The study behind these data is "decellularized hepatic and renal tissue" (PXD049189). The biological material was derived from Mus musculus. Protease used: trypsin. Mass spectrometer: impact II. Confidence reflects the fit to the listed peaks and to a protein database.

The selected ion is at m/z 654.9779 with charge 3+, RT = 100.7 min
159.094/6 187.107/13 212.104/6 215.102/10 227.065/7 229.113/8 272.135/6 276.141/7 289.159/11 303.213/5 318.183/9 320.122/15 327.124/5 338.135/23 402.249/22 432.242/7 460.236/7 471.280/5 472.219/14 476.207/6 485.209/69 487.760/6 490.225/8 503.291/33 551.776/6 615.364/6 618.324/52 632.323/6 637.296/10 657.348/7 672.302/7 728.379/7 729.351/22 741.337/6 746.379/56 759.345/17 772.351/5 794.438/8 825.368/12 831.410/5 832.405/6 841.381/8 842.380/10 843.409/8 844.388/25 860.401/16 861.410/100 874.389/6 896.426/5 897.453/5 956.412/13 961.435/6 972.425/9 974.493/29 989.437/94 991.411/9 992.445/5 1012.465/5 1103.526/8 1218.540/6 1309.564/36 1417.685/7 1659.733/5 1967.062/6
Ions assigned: {"y2": 289.159, "y3": 402.249, "y4": 503.291, "y5": 618.324, "y6": 746.379, "y7": 861.410, "y8": 974.493, "y9": 1103.526, "b4": 460.236, "b6": 672.302, "b7": 759.345, "b8": 860.401, "b9": 989.437, "y2-NH3": 272.135, "y6-H2O": 728.379, "y6-NH3": 729.351, "y7-H2O": 843.409, "y7-NH3": 844.388, "y11-H2O^2": 637.296, "b7-H2O": 741.337, "b8-H2O": 842.380, "b9-NH3": 972.425, "b14-H2O^2": 772.351, "a3": 276.141, "a4": 432.242, "a8": 832.405}
Peptide call: ATMRPDSTEIDQDTINR - confident
Calculated monoisotopic mass: 1961.9113 Da; Share of listed intensity explained: 60%; Bonds covered: 11 of 16; Protein: Collagen alpha-2(VI) chain (Col6a2, Q02788); Organism: Mus musculus; Neutral mass: 1961.912 Da; Specificity: one end was not made by the enzyme; Order not shown by the fragments: A1-R4, P5-D6, N16-R17